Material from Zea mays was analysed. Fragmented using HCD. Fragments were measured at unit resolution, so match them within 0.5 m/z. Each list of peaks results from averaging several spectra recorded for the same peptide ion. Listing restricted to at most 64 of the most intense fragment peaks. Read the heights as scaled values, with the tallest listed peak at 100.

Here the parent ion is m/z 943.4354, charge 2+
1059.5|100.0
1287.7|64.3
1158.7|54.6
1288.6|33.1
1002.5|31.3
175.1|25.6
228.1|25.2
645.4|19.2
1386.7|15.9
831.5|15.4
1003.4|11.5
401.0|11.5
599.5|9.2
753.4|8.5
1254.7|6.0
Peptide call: ANGDAAVEVGGNGEQEAAAR
ID confidence: strong
Modifications: none | Backbone bonds with an ion: 8 of 19 | Residues whose order the peaks leave open: A1-A6, G11-N12, G13-E14, Q15-A19
Peak labels: 175.1 y1 | 645.4 y6 | 831.5 y8 | 1002.5 y10 | 1059.5 y11 | 1158.7 y12 | 1287.7 y13 | 1386.7 y14 | 599.5 b7 | 228.1 y2-H2O | 1003.4 y10 isotope | 1288.6 y13 isotope